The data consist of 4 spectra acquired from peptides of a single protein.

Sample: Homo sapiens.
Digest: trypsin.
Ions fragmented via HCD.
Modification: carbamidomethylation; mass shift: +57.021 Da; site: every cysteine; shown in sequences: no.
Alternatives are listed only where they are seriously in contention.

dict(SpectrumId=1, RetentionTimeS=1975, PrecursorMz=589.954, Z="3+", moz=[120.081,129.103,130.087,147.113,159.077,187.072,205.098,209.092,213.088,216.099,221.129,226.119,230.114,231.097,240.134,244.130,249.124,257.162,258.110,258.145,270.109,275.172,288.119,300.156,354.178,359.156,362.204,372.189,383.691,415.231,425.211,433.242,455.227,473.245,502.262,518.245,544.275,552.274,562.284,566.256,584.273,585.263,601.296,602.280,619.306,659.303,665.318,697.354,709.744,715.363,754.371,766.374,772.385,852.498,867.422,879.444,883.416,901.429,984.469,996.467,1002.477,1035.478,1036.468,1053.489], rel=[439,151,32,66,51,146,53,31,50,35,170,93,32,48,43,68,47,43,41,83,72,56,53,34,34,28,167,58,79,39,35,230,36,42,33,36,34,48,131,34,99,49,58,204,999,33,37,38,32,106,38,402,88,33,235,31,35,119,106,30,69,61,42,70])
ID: DKQTELGETFGEASQK
Match confidence: secure
What each peak is:
- 619.306: y6
- 120.081: F immonium
- 766.374: y7
- 867.422: y8
- 433.242: y4
- 602.280: b5
- 221.129: int(TF-CO)
- 362.204: y3
- 129.103: y1-H2O
- 187.072: int(GE)
- 562.284: y5
- 901.429: b8
- 715.363: b6
- 984.469: b9-H2O
- 584.273: precursor-NH3^3
- 226.119: b2-H2O
- 772.385: b7
- 258.145: y2-NH3
- 383.691: y7^2
- 270.109: int(GET-H2O)
- 1053.489: y10
- 1002.477: b9
- 244.130: b2
- 147.113: y1
- 1035.478: y10-H2O
- 372.189: b3
- 601.296: y6-H2O
- 275.172: y2
- 205.098: int(FG)
- 288.119: int(GET)
- 159.077: int(AS)
- 213.088: int(TE-H2O)
- 231.097: int(TE)
- 249.124: int(TF)
- 257.162: y2-H2O
- 1036.468: y10-NH3
- 258.110: int(GEA)
- 415.231: y4-H2O
- 754.371: b7-H2O
- 697.354: b6-H2O
- 518.245: y10-H2O^2
- 455.227: b4-H2O
- 883.416: b8-H2O
- 216.099: int(SQ)
- 425.211: y8-H2O^2
- 354.178: b3-H2O
- 300.156: int(ELG)
- 544.275: y5-H2O
- 659.303: b12-H2O^2
- 230.114: int(QT)
- 130.087: y1-NH3
- 996.467: y9
- 359.156: int(QTE)

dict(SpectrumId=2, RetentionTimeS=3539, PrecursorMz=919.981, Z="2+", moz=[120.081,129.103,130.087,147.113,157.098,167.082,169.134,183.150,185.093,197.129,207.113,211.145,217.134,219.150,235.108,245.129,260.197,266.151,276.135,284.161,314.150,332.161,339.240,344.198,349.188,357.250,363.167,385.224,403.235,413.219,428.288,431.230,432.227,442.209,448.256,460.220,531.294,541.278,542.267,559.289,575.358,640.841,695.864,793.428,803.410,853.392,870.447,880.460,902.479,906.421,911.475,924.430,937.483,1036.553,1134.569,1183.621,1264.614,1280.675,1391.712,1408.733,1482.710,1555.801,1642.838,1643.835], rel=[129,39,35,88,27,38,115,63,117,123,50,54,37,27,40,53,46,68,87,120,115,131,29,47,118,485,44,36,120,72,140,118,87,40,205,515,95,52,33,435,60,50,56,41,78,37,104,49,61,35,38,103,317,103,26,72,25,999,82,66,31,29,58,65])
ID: VPSFQPFVGSSMFAPLK
Match confidence: secure
What each peak is:
- 1280.675: y12
- 460.220: int(PSFQ)
- 357.250: y3
- 559.289: b5
- 937.483: y9
- 428.288: y4
- 332.161: int(PSF)
- 120.081: F immonium
- 197.129: b2
- 284.161: b3
- 403.235: a4
- 431.230: b4
- 185.093: int(PS)
- 314.150: int(PSF-H2O)
- 169.134: a2
- 870.447: y16^2
- 1036.553: y10
- 531.294: a5
- 147.113: y1
- 276.135: int(FQ)
- 1391.712: y13-NH3
- 803.410: b7
- 413.219: b4-H2O
- 1183.621: y11
- 266.151: b3-H2O
- 1408.733: y13
- 1643.835: y15+i
- 183.150: int(PL-CO)
- 902.479: b8
- 575.358: y5
- 1642.838: y15
- 695.864: y13-H2O^2
- 211.145: int(PL)
- 245.129: int(PF)
- 541.278: b5-H2O
- 207.113: int(SF-CO)
- 640.841: y12^2
- 880.460: y8
- 344.198: int(PFV)
- 260.197: y2
- 363.167: int(SFQ)
- 793.428: y7
- 235.108: int(SF)
- 129.103: y1-H2O
- 167.082: int(PS-H2O)
- 911.475: precursor-NH3^2
- 217.134: int(PF-CO)
- 130.087: y1-NH3
- 542.267: b5-NH3
- 1482.710: b14
- 339.240: y3-H2O
- 1555.801: y14
- 157.098: int(VG)
- 1264.614: b12

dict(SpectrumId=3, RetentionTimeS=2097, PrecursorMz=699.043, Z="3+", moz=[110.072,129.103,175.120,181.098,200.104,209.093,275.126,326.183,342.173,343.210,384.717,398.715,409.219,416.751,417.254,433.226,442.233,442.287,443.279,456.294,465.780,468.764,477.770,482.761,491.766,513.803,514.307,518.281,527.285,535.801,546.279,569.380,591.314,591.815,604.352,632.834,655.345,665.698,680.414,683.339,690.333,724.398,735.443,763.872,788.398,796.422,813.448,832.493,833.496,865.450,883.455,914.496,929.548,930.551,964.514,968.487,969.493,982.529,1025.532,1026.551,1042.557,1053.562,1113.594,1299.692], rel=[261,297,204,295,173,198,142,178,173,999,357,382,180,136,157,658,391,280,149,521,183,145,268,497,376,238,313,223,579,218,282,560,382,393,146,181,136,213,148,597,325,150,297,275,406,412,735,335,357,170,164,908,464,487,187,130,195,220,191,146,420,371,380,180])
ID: ASLHHHISVAQTDELLPAR
Match confidence: secure
What each peak is:
- 343.210: y3
- 914.496: y8
- 813.448: y7
- 433.226: b8-H2O^2
- 683.339: b6
- 527.285: b10^2
- 569.380: y5
- 456.294: y4
- 482.761: b9-H2O^2
- 1042.557: y9
- 796.422: b7
- 591.815: b11^2+i
- 442.233: b8^2
- 398.715: b7^2
- 591.314: b11^2
- 1113.594: y10
- 491.766: b9^2
- 1053.562: b10
- 546.279: b5
- 763.872: b14^2
- 110.072: H immonium
- 518.281: b10-H2O^2
- 982.529: b9
- 175.120: y1
- 1025.532: y9-NH3
- 964.514: b9-H2O
- 632.834: b12-H2O^2
- 1299.692: y12
- 409.219: b4
- 326.183: y3-NH3
- 200.104: int(AQ)
- 342.173: b6^2
- 865.450: b8-H2O
- 883.455: b8
- 680.414: y6-H2O
- 275.126: int(HH)
- 655.345: a6

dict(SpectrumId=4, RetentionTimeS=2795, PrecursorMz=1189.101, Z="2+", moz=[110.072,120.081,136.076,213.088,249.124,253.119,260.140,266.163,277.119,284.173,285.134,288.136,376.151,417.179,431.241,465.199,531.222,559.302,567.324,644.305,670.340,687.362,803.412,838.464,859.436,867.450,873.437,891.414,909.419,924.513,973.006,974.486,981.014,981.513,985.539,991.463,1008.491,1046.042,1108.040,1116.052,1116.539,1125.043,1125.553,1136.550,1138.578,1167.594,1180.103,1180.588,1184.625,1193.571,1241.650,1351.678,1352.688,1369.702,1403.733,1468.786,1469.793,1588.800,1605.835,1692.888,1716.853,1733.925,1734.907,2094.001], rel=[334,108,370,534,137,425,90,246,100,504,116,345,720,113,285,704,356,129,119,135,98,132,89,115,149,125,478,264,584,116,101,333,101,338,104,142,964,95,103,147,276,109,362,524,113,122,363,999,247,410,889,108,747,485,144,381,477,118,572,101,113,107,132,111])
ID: TWENIQHVQGPLTWQQFHK
Match confidence: secure
What each peak is:
- 1180.588: precursor-NH3^2
- 1008.491: b8
- 1241.650: y10
- 1352.688: y11-NH3
- 909.419: b7
- 1605.835: y13
- 1136.550: b9
- 284.173: y2
- 1369.702: y11
- 873.437: y6
- 1469.793: y12+i
- 1193.571: b10
- 1468.786: y12
- 1180.103: precursor-H2O^2
- 531.222: b4
- 288.136: b2
- 110.072: H immonium
- 974.486: y7
- 431.241: y3
- 891.414: b7-H2O
- 1184.625: y9
- 266.163: y2-H2O
- 1116.052: b18^2
- 991.463: b8-NH3
- 644.305: b5
- 687.362: y5
- 559.302: y4
- 867.450: y14^2
- 1167.594: y9-NH3
- 1588.800: y13-NH3
- 285.134: int(FH)
- 1138.578: y18^2
- 417.179: b3
- 1716.853: y14-NH3
- 2094.001: b17
- 1351.678: y11-H2O
- 120.081: F immonium
- 981.014: y16^2
- 670.340: y5-NH3
- 260.140: a2
- 803.412: y13^2

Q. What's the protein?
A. Mediator of RNA polymerase II transcription subunit 13-like (MED13L, Q71F56).